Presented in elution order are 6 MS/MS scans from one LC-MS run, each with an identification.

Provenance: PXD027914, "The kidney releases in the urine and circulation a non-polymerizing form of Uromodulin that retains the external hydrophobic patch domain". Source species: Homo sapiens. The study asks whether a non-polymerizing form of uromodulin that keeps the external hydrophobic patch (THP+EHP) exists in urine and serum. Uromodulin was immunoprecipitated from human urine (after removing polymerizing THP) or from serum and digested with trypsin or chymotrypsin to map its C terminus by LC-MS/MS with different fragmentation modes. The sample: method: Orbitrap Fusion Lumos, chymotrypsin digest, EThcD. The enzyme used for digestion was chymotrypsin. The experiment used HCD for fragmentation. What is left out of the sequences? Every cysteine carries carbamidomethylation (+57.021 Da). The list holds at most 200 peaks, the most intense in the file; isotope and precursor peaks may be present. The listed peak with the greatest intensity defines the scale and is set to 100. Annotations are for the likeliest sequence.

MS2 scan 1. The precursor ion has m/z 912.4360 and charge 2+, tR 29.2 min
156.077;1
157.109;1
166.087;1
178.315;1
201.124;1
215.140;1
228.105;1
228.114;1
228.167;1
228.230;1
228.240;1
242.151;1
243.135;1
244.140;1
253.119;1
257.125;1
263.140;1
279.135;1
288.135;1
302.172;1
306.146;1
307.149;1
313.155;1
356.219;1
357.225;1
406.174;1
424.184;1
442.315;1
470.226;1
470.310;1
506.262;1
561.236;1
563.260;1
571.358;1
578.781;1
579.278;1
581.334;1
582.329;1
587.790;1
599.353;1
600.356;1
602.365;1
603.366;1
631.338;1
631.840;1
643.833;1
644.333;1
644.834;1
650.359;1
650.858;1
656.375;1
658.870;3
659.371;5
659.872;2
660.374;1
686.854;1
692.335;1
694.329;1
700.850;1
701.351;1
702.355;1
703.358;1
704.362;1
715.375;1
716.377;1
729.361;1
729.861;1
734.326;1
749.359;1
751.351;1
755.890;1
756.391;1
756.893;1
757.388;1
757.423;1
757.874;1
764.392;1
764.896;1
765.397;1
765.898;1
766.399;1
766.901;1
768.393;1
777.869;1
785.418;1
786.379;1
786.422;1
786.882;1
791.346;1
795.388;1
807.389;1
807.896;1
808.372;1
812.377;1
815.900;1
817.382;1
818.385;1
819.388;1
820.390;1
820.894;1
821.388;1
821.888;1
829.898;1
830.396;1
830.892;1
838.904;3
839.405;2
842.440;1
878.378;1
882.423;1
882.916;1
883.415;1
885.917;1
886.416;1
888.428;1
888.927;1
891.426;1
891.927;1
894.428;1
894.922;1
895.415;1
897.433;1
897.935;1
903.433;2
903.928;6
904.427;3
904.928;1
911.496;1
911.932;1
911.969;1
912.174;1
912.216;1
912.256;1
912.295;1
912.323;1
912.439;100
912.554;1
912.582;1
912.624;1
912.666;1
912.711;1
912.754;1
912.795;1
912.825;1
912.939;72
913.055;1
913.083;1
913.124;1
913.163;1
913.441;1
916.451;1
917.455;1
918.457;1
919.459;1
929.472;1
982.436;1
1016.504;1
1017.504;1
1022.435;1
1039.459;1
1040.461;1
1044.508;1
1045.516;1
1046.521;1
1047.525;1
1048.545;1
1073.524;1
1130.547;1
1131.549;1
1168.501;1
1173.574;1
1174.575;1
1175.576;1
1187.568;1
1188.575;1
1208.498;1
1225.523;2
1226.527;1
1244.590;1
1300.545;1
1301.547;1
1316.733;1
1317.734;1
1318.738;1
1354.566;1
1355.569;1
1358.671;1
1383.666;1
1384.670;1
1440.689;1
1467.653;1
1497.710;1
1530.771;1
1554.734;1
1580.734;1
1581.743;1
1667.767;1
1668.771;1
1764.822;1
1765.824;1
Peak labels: y1 (166.087), y2 (253.119), y5 (424.184), y8 (694.329), y9 (751.351), y10 (808.372), y12 (982.436), y13 (1039.459), y14 (1168.501), y15 (1225.523), y16 (1354.566), y17 (1467.653), y17^2+ (734.326), y18 (1580.734), y19 (1667.767), b3 (357.225), b4 (470.310), b5 (599.353), b6 (656.375), b7 (785.418), b8 (842.440), b9 (929.472), b10 (1016.504), b11 (1073.524), b12 (1130.547), b13 (1187.568), b14 (1244.590), b15^2+ (700.850), b16^2+ (729.361), b17^2+ (757.874), b18^2+ (786.379), b19^2+ (829.898), y5-H2O (406.174), y6-NH3 (563.260), y10-NH3 (791.346), y11-NH3 (878.378), y13-NH3 (1022.435), y15-NH3 (1208.498), b5-NH3 (582.329), b7-NH3 (768.393), b15-NH3 (1383.666), b15-NH3^2+ (692.335), b16-NH3 (1440.689), b17-NH3 (1497.710), b17-NH3^2+ (749.359), b18-NH3 (1554.734), b18-NH3^2+ (777.869), b19-NH3^2+ (821.388), a4 (442.315), a5 (571.358), a7 (757.423), p-H2O^2+ (903.433), p-NH3^2+ (903.928), p^2+ (912.439), internal SL (201.124), internal LE-CO (215.140), internal LE (243.135), internal LLE (356.219), b5 isotope (600.356), b15^2+ isotope (701.351), b16^2+ isotope (729.861), b7 isotope (786.422), b18^2+ isotope (786.882), b19-NH3^2+ isotope (821.888), b19^2+ isotope (830.396), b19^2+ 2nd isotope (830.892), p-NH3^2+ isotope (904.427), p-NH3^2+ 2nd isotope (904.928), b10 isotope (1017.504), y13 isotope (1040.461), b12 isotope (1131.549), b13 isotope (1188.575), y15 isotope (1226.527), y16 isotope (1355.569), b15-NH3 isotope (1384.670), y18 isotope (1581.743), y19 isotope (1668.771)
What it could be:
  RSLLEGEGSSGGGGRGGGSF	0.99
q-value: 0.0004
Species: Homo sapiens
Measured neutral mass: 1822.857 Da
Residues the ladder does not order: none

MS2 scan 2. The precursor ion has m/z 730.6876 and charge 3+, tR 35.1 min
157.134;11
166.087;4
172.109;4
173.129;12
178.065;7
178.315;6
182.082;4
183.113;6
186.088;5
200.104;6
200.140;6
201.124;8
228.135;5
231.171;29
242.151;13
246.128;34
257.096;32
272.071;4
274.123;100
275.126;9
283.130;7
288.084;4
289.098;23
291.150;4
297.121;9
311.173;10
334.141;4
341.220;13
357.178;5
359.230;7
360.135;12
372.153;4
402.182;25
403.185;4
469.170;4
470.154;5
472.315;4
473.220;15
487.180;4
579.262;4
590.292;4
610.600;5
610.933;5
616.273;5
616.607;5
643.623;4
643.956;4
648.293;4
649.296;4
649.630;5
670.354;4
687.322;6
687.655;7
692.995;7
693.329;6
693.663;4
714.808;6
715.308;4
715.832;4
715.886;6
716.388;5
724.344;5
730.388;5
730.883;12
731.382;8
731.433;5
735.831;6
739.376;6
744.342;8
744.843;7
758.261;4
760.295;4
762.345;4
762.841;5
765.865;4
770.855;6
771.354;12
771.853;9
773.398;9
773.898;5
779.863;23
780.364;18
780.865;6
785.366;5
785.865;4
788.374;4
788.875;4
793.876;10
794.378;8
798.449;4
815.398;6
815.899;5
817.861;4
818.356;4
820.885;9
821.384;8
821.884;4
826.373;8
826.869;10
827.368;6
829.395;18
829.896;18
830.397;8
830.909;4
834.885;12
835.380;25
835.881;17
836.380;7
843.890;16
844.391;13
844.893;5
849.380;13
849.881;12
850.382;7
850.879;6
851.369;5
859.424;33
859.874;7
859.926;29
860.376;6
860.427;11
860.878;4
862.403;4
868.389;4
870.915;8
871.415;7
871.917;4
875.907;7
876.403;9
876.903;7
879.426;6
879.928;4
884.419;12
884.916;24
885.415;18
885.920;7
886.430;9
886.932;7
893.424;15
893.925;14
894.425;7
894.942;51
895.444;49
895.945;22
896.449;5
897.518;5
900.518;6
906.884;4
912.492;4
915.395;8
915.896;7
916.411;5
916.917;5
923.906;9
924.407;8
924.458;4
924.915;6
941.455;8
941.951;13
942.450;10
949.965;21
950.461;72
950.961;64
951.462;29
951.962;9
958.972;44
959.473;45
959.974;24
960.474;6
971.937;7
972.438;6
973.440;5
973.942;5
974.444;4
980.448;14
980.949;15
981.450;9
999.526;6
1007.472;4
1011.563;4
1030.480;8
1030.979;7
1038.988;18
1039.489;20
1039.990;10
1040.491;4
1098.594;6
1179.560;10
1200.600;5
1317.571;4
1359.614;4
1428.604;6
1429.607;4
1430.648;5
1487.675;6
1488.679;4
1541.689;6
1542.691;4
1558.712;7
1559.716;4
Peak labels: y2 (231.171), y3 (359.230), y4 (472.315), y8 (900.518), y13^2+ (715.886), y14^2+ (773.398), y16^2+ (859.424), y17^2+ (894.942), y18^2+ (958.972), y19^2+ (1038.988), y19^3+ (692.995), b2 (274.123), b3 (402.182), b4 (473.220), b7 (760.295), b16^2+ (859.874), b17^2+ (916.411), b18^2+ (980.448), y3-H2O (341.220), y17-NH3^2+ (886.430), y18-H2O^2+ (949.965), y18-NH3^2+ (950.461), y19-NH3^2+ (1030.480), b16-NH3^2+ (851.369), b18-NH3^2+ (971.937), a2 (246.128), internal QA-CO (172.109), internal NA (186.088), internal QA (200.104), internal QV-CO (200.140), internal QV (228.135), internal LQ (242.151), internal GDD (288.084), internal CQ (289.098), internal DLQ (357.178), internal CQA (360.135), internal QAGD (372.153), b2 isotope (275.126), b3 isotope (403.185), y19^3+ isotope (693.329), y19^3+ 2nd isotope (693.663), y13^2+ isotope (716.388), y14^2+ isotope (773.898), y16^2+ isotope (859.926), b16^2+ isotope (860.376), y16^2+ 2nd isotope (860.427), b16^2+ 2nd isotope (860.878), y17-NH3^2+ isotope (886.932), y17^2+ isotope (895.444), y17^2+ 2nd isotope (895.945), y17^2+ 3rd isotope (896.449), b17^2+ isotope (916.917), y18-NH3^2+ isotope (950.961), y18-NH3^2+ 2nd isotope (951.462), y18-NH3^2+ 3rd isotope (951.962), y18^2+ isotope (959.473), y18^2+ 2nd isotope (959.974), y18^2+ 3rd isotope (960.474), b18-NH3^2+ isotope (972.438), b18^2+ isotope (980.949), b18^2+ 2nd isotope (981.450), y19-NH3^2+ isotope (1030.979), y19^2+ isotope (1039.489), y19^2+ 2nd isotope (1039.990), y19^2+ 3rd isotope (1040.491)
What it could be:
  LCQAGDDSNSNKKNADLQVL	0.99
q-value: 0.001
Species: Homo sapiens
Measured neutral mass: 2189.041 Da
Residues the ladder does not order: G5-D6, S8-K12, K13-D16, V19-L20

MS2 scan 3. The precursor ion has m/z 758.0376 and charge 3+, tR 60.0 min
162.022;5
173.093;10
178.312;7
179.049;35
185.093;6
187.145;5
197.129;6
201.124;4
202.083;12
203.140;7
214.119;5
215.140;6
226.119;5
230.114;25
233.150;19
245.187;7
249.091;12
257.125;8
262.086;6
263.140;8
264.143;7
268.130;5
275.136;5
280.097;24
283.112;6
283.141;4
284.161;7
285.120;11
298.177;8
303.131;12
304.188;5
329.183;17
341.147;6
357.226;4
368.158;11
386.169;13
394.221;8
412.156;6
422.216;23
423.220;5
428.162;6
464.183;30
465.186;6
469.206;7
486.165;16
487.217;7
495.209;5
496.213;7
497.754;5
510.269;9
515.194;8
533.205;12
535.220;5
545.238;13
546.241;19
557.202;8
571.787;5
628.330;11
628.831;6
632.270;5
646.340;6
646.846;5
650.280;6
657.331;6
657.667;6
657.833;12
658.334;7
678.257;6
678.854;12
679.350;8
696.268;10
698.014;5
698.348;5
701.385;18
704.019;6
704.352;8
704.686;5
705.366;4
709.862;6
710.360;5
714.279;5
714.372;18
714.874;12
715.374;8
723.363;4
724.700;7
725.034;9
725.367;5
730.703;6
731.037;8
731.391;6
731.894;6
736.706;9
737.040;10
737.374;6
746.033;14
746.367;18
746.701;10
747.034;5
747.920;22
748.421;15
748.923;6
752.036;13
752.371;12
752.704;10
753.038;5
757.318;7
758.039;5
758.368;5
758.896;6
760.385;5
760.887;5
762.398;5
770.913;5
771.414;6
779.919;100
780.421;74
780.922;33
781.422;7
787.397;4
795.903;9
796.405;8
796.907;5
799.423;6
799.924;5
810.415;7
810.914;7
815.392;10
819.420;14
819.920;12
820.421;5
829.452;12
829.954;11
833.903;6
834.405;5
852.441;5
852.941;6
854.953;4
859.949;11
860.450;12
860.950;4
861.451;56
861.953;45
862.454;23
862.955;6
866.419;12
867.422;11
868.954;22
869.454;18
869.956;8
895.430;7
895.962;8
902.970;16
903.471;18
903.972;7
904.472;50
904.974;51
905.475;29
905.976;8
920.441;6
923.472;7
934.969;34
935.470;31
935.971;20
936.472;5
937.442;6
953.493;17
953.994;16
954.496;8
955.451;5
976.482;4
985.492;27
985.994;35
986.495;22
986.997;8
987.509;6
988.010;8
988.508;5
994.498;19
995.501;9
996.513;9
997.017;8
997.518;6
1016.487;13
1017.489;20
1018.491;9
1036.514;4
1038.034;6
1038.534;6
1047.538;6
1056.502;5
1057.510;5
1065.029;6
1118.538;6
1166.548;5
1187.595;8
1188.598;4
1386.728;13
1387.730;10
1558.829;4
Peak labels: y2 (203.140), y3 (304.188), y11^2+ (646.340), y13^2+ (731.391), y14 (1558.829), y14^2+ (779.919), y15^2+ (861.451), y16^2+ (934.969), y17^2+ (985.492), b3 (202.083), b4 (303.131), b7 (714.279), y14-CH4SO^2+ (747.920), y14-H2O^2+ (770.913), y15-CH4SO^2+ (829.452), y15-H2O^2+ (852.441), y15-NH3^2+ (852.941), y16-CH4SO^2+ (902.970), y17-CH4SO^2+ (953.493), y17-H2O^2+ (976.482), b4-H2O (285.120), b5-H2O (386.169), b6-CH4SO (487.217), b6-H2O (533.205), b7-CH4SO (650.280), b7-H2O (696.268), a4 (275.136), p-CH4SO^3+ (736.706), p-H2O^3+ (752.036), p^3+ (758.039), internal TM(+15.99)Y (412.156), y11^2+ isotope (646.846), y13^2+ isotope (731.894), p-CH4SO^3+ isotope (737.040), p-CH4SO^3+ 2nd isotope (737.374), y14-CH4SO^2+ isotope (748.421), y14-CH4SO^2+ 2nd isotope (748.923), p-H2O^3+ isotope (752.371), p-H2O^3+ 2nd isotope (752.704), p-H2O^3+ 3rd isotope (753.038), p^3+ isotope (758.368), y14-H2O^2+ isotope (771.414), y14^2+ isotope (780.421), y14^2+ 2nd isotope (780.922), y14^2+ 3rd isotope (781.422), y15-CH4SO^2+ isotope (829.954), y15^2+ isotope (861.953), y15^2+ 2nd isotope (862.454), y15^2+ 3rd isotope (862.955), y16-CH4SO^2+ isotope (903.471), y16-CH4SO^2+ 2nd isotope (903.972), y16^2+ isotope (935.470), y16^2+ 2nd isotope (935.971), y16^2+ 3rd isotope (936.472), y17-CH4SO^2+ isotope (953.994), y17-CH4SO^2+ 2nd isotope (954.496), y17^2+ isotope (985.994), y17^2+ 2nd isotope (986.495), y17^2+ 3rd isotope (986.997)
What it could be:
  SGGTTM(+15.99)YPGIADRM(+15.99)QKEITAL	0.90
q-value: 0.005
Measured neutral mass: 2271.091 Da
Residues the ladder does not order: S1-G3, G9-I10, A11-I18, A20-L21

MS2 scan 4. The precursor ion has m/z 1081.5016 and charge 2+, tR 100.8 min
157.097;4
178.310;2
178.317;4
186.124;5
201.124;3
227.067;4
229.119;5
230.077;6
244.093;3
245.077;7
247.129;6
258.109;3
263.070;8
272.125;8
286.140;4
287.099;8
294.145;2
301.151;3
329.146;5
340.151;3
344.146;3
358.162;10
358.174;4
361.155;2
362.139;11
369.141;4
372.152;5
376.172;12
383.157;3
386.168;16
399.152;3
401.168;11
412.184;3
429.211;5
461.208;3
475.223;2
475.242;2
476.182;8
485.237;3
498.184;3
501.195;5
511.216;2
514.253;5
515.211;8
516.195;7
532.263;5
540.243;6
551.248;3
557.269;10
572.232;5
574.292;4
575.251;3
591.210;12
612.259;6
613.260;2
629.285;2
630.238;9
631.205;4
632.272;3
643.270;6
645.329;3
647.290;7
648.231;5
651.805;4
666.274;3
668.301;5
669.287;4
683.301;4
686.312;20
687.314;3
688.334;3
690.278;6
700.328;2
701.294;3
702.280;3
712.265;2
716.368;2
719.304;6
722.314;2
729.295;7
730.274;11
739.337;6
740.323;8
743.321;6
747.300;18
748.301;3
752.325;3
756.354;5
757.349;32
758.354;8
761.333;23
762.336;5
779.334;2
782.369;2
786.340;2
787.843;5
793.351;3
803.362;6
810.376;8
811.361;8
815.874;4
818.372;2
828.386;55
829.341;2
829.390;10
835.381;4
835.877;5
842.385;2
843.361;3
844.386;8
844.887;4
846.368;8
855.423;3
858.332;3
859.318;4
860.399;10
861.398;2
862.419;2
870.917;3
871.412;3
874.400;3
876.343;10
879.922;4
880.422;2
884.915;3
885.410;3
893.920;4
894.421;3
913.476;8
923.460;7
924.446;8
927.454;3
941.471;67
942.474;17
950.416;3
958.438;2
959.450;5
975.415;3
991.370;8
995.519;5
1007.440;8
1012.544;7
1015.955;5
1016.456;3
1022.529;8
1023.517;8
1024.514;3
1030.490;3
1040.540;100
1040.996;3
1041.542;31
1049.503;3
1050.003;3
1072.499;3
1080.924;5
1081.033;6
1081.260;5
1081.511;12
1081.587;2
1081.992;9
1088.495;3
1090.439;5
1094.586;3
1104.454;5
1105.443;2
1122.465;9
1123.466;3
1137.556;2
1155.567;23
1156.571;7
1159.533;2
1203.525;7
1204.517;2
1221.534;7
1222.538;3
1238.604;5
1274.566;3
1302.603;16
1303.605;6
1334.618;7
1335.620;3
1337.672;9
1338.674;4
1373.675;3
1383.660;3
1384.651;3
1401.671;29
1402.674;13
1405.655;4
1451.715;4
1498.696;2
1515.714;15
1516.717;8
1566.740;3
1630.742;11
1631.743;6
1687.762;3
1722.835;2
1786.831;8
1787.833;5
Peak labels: y2 (247.129), y3 (376.172), y4 (475.242), y5 (532.263), y6 (647.290), y7 (761.333), y8 (860.399), y9 (1007.440), y10 (1122.465), y11 (1221.534), y12 (1334.618), y13 (1405.655), b2 (186.124), b3 (301.151), b4 (429.211), b5 (557.269), b6 (686.312), b7 (757.349), b8 (828.386), b9 (941.471), b10 (1040.540), b11 (1155.567), b12 (1302.603), b12^2+ (651.805), b13 (1401.671), b14 (1515.714), b15 (1630.742), b15^2+ (815.874), b16 (1687.762), b16^2+ (844.386), b17 (1786.831), b17^2+ (893.920), b18^2+ (958.438), b19^2+ (1015.955), y2-H2O (229.119), y3-H2O (358.162), y5-H2O (514.253), y6-H2O (629.285), y7-H2O (743.321), y8-H2O (842.385), y10-H2O (1104.454), y10-NH3 (1105.443), y11-H2O (1203.525), b4-NH3 (412.184), b5-NH3 (540.243), b6-H2O (668.301), b6-NH3 (669.287), b7-H2O (739.337), b7-NH3 (740.323), b8-H2O (810.376), b8-NH3 (811.361), b9-H2O (923.460), b9-NH3 (924.446), b10-H2O (1022.529), b10-NH3 (1023.517), b11-H2O (1137.556), b12-CH4SO (1238.604), b13-CH4SO (1337.672), b13-H2O (1383.660), b14-CH4SO (1451.715), b14-NH3 (1498.696), b15-CH4SO (1566.740), b16-H2O^2+ (835.381), b16-NH3^2+ (835.877), b17-CH4SO (1722.835), b17-H2O^2+ (884.915), a9 (913.476), a10 (1012.544), a13 (1373.675), p-CH4SO^2+ (1049.503), p-H2O^2+ (1072.499), internal GV (157.097), internal ED-H2O (227.067), internal ND (230.077), internal DQ (244.093), internal ED (245.077), internal QE (258.109), internal DM(+15.99) (263.070), internal EAA (272.125), internal GVE (286.140), internal NDG (287.099), internal QEA (329.146), internal VED (344.146), internal M(+15.99)VN (361.155), internal VDM(+15.99) (362.139), internal DQQ (372.152), internal QQE (386.168), internal DGVE (401.168), internal VDM(+15.99)V (461.208), internal LVDM(+15.99) (475.223), internal DM(+15.99)VN (476.182), internal DQQE (501.195), b6 isotope (687.314), b7 isotope (758.354), y7 isotope (762.336), b8 isotope (829.390), b16^2+ isotope (844.887), y8 isotope (861.398), b17-H2O^2+ isotope (885.410), b17^2+ isotope (894.421), b9 isotope (942.474), b19^2+ isotope (1016.456), b10-NH3 isotope (1024.514), b10 isotope (1041.542), p-CH4SO^2+ isotope (1050.003), y10 isotope (1123.466), b11 isotope (1156.571), y11 isotope (1222.538), b12 isotope (1303.605), y12 isotope (1335.620), b13-CH4SO isotope (1338.674), b13 isotope (1402.674), b14 isotope (1516.717), b15 isotope (1631.743), b17 isotope (1787.833)
What it could be:
  GKDQQEAALVDM(+15.99)VNDGVEDL	0.99
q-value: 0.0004
Species: Homo sapiens
Measured neutral mass: 2160.989 Da
Residues the ladder does not order: G1-K2

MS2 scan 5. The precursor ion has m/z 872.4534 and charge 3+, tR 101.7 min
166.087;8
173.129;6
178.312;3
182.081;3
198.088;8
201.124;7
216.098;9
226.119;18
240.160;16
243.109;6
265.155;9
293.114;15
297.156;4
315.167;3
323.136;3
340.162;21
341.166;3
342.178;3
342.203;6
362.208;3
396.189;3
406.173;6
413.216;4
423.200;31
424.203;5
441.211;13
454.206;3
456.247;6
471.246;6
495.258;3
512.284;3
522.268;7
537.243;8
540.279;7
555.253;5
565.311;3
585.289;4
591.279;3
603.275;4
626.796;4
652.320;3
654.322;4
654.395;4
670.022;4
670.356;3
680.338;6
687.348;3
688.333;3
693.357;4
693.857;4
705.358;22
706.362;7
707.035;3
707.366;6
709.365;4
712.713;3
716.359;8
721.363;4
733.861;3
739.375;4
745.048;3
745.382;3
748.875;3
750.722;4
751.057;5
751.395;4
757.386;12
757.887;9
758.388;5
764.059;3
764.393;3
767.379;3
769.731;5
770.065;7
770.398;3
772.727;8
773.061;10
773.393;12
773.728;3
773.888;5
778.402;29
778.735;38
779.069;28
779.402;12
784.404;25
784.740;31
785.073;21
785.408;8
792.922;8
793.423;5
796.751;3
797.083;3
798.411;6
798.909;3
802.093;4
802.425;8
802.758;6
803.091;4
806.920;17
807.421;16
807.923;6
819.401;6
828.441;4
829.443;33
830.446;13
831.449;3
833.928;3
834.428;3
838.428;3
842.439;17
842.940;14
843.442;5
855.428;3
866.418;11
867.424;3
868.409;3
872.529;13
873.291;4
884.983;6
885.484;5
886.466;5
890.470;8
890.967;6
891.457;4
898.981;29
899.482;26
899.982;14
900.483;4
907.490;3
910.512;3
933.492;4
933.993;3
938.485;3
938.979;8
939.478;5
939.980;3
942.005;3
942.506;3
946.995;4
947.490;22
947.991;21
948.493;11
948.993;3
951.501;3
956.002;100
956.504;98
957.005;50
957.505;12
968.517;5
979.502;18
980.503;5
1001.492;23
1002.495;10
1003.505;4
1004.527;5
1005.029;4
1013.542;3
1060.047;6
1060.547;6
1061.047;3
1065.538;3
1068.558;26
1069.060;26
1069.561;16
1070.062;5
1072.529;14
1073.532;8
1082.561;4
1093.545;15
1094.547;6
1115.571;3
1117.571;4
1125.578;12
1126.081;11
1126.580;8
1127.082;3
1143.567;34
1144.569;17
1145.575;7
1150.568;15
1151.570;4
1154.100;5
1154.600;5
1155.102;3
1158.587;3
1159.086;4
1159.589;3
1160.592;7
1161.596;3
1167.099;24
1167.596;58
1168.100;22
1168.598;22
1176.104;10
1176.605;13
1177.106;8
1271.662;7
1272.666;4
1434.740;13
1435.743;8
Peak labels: y1 (166.087), y2 (265.155), y6 (705.358), y7 (819.401), b5 (603.275), b6 (716.359), b7 (829.443), b8 (886.466), b9 (1001.492), b10 (1072.529), b11 (1143.567), b12 (1271.662), b13^2+ (693.357), b14^2+ (757.386), b15^2+ (806.920), b16^2+ (842.439), b17^2+ (898.981), b18^2+ (956.002), b19^2+ (1004.527), b20^2+ (1068.558), b21^2+ (1125.578), b22^2+ (1176.104), y5-NH3 (591.279), y6-H2O (687.348), y6-NH3 (688.333), b14-NH3^2+ (748.875), b15-NH3^2+ (798.411), b16-NH3^2+ (833.928), b17-NH3^2+ (890.470), b18-H2O^2+ (946.995), b18-NH3^2+ (947.490), b20-NH3^2+ (1060.047), b22-H2O^2+ (1167.099), b22-NH3^2+ (1167.596), a11 (1115.571), internal TV-CO (173.129), internal NT-H2O (198.088), internal TV (201.124), internal NT (216.098), internal PQ (226.119), internal NQ (243.109), internal NTV-H2O (297.156), internal NTV (315.167), internal NPQ (340.162), internal NQV (342.178), internal NQVA (413.216), internal PQNT (441.211), internal NPQN (454.206), internal PQNTV (540.279), internal NPQ isotope (341.166), b13^2+ isotope (693.857), y6 isotope (706.362), y6 2nd isotope (707.366), b14^2+ isotope (757.887), b14^2+ 2nd isotope (758.388), b15-NH3^2+ isotope (798.909), b15^2+ isotope (807.421), b15^2+ 2nd isotope (807.923), b7 isotope (830.446), b7 2nd isotope (831.449), b16-NH3^2+ isotope (834.428), b16^2+ isotope (842.940), b16^2+ 2nd isotope (843.442), b17-NH3^2+ isotope (890.967), b17^2+ isotope (899.482), b17^2+ 2nd isotope (899.982), b17^2+ 3rd isotope (900.483), b18-NH3^2+ isotope (947.991), b18-NH3^2+ 2nd isotope (948.493), b18-NH3^2+ 3rd isotope (948.993), b18^2+ isotope (956.504), b18^2+ 2nd isotope (957.005), b18^2+ 3rd isotope (957.505), b9 isotope (1002.495), b9 2nd isotope (1003.505), b19^2+ isotope (1005.029), b20-NH3^2+ isotope (1060.547), b20-NH3^2+ 2nd isotope (1061.047), b20^2+ isotope (1069.060), b20^2+ 2nd isotope (1069.561), b20^2+ 3rd isotope (1070.062), b10 isotope (1073.532), b21^2+ isotope (1126.081), b21^2+ 2nd isotope (1126.580), b21^2+ 3rd isotope (1127.082), b11 isotope (1144.569), b11 2nd isotope (1145.575), b22-NH3^2+ isotope (1168.100), b22-NH3^2+ 2nd isotope (1168.598), b22^2+ isotope (1176.605), b22^2+ 2nd isotope (1177.106), b12 isotope (1272.666)
What it could be:
  TDTERLIGDAAKNQVALNPQNTVF	0.99
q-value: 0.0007
Species: Homo sapiens
Measured neutral mass: 2614.338 Da
Residues the ladder does not order: T1-R5

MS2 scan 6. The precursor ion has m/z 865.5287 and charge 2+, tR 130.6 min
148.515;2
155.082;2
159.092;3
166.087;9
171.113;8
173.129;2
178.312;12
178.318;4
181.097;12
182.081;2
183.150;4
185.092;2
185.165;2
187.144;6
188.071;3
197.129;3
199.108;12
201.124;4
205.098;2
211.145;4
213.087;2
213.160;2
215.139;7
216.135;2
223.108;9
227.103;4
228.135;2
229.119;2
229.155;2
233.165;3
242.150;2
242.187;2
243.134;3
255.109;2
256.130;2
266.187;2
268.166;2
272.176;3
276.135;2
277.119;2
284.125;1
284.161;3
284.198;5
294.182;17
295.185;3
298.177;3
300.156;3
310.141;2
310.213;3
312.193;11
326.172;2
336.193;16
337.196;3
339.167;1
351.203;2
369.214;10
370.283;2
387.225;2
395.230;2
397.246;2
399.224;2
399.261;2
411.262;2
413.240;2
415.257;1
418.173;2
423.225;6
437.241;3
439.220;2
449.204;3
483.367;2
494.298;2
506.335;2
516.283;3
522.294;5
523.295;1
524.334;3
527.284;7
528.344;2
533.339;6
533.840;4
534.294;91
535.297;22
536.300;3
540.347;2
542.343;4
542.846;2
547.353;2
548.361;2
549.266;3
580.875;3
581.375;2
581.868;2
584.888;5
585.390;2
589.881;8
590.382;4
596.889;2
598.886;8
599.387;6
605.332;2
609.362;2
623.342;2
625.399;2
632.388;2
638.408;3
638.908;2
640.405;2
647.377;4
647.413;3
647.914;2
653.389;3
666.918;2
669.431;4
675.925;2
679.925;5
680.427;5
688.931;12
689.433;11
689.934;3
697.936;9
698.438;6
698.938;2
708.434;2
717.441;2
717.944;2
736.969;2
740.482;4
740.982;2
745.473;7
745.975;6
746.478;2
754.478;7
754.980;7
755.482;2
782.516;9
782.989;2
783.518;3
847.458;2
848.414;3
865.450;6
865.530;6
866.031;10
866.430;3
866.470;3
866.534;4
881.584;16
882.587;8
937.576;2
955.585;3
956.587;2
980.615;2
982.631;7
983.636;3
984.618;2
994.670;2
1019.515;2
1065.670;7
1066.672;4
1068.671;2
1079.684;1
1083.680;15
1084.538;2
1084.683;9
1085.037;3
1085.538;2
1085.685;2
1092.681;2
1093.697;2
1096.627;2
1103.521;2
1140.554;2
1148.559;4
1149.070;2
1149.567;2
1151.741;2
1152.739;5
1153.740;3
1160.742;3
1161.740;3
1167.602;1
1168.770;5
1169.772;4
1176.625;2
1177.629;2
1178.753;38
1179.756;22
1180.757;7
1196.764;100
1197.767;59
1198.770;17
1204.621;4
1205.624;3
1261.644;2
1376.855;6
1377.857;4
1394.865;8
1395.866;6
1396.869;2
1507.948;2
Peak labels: y1 (166.087), y2 (223.108), y3 (336.193), y4 (437.241), y5 (534.294), y6 (647.377), b2 (242.187), b3 (370.283), b4 (483.367), b6 (669.431), b7 (782.516), b8 (881.584), b9 (982.631), b10 (1083.680), b10^2+ (542.343), b11 (1196.764), b11^2+ (598.886), b12^2+ (647.413), b13 (1394.865), b13^2+ (697.936), b14 (1507.948), b14^2+ (754.478), b15^2+ (782.989), y2-H2O (205.098), y5-H2O (516.283), b10-H2O (1065.670), b10-H2O^2+ (533.339), b11-H2O (1178.753), b11-H2O^2+ (589.881), b12-H2O^2+ (638.408), b13-H2O (1376.855), b13-H2O^2+ (688.931), b14-H2O^2+ (745.473), a11 (1168.770), p^2+ (865.530), internal LG (171.113), internal VT-CO (173.129), internal PT-H2O (181.097), internal IP-CO (183.150), internal IV-CO (185.165), internal TI-CO (187.144), internal TI-H2O (197.129), internal PT (199.108), internal VT (201.124), internal IP (211.145), internal IV (213.160), internal TI (215.139), internal EI (243.134), internal TIP-H2O (294.182), internal LGE (300.156), internal TIP (312.193), internal PTIG (369.214), internal GEIV (399.224), internal LGEI (413.240), internal IVTT (415.257), internal TIP-H2O isotope (295.185), y3 isotope (337.196), b10-H2O^2+ isotope (533.840), y5 isotope (535.297), y5 2nd isotope (536.300), b10^2+ isotope (542.846), b11-H2O^2+ isotope (590.382), b11^2+ isotope (599.387), b12-H2O^2+ isotope (638.908), b12^2+ isotope (647.914), b13-H2O^2+ isotope (689.433), b13-H2O^2+ 2nd isotope (689.934), b13^2+ isotope (698.438), b13^2+ 2nd isotope (698.938), b14-H2O^2+ isotope (745.975), b14-H2O^2+ 2nd isotope (746.478), b14^2+ isotope (754.980), b14^2+ 2nd isotope (755.482), b7 isotope (783.518), p^2+ isotope (866.031), p^2+ 2nd isotope (866.534), b8 isotope (882.587), b9 isotope (983.636), b10-H2O isotope (1066.672), b10 isotope (1084.683), b10 2nd isotope (1085.685), a11 isotope (1169.772), b11-H2O isotope (1179.756), b11-H2O 2nd isotope (1180.757), b11 isotope (1197.767), b11 2nd isotope (1198.770), b13-H2O isotope (1377.857), b13 isotope (1395.866), b13 2nd isotope (1396.869)
What it could be:
  KLKLGEIVTTIPTIGF	0.99
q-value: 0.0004
Measured neutral mass: 1729.043 Da
Residues the ladder does not order: K1-L2, G5-E6